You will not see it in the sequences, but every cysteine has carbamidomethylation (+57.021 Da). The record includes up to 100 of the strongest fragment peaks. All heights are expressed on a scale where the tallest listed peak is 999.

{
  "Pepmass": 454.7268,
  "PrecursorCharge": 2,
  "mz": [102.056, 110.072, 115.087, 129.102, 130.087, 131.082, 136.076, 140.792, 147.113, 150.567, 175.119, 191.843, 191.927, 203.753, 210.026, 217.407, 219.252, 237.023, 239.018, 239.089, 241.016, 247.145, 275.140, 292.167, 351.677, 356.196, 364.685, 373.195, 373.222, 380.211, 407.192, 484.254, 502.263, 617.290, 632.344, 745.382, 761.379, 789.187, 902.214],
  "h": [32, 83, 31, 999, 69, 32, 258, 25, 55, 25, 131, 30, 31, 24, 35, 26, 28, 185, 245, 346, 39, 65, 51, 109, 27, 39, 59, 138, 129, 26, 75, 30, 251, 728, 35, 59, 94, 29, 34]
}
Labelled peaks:
175.12 → y1
373.22 → y3
502.26 → y4
617.29 → y5
745.38 → y6
373.20 → y6++
292.17 → b2
407.19 → b3
356.20 → y3-NH3
484.25 → y4-H2O
364.69 → y6-NH3++
275.14 → b2-NH3
102.06 → E immonium
136.08 → Y immonium
ID: YKDEPTR (firm, 99%)
Modified residues: none
Formula: C39H61N11O14
Calculated monoisotopic mass: 907.4399 Da
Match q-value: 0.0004
Source protein: Acyl-[acyl-carrier-protein]--UDP-N-acetylglucosamine O-acyltransferase (lpxA, Q2SWY6)
Location: 73-79
Taxon: Burkholderia thailandensis

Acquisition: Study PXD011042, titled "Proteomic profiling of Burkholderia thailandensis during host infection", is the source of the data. The study's record names Homo sapiens and Burkholderia thailandensis. Sample details: extract: total lysate (input); fraction: gel band 10. The sample was digested using trypsin. Spectra from Q Exactive.